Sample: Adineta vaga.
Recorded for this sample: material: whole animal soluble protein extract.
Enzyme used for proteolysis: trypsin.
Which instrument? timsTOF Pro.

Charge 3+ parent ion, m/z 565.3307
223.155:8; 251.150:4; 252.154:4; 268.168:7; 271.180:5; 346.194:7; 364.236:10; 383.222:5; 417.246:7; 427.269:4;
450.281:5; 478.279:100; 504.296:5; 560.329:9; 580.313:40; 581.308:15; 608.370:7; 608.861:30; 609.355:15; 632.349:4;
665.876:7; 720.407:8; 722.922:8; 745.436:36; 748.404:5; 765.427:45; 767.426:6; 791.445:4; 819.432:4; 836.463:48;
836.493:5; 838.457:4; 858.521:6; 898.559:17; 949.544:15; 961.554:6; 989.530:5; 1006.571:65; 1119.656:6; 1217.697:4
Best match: HILNPLGLAK(cam)YEIR [90%]
Precursor mass error: +1.6 ppm
Intensity explained: 80%
Backbone bonds with an ion: 10 of 13
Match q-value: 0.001
Stretches of unproven order: H1-I2, E12-R14
Fragment ions: 223.155 a2, 251.150 b2, 268.168 PLG internal, 271.180 y2-NH3, 364.236 b3, 383.222 y5++, 417.246 y3, 427.269 GLAK(cam) internal, 450.281 a4, 478.279 b4, 560.329 y9++, 580.313 y4, 608.861 y10++, 665.876 y11++, 745.436 b7, 748.404 y5-NH3, 765.427 y5, 819.432 y6-NH3, 836.463 y6, 858.521 b8, 949.544 y7, 989.530 y8-NH3, 1006.571 y8, 1119.656 y9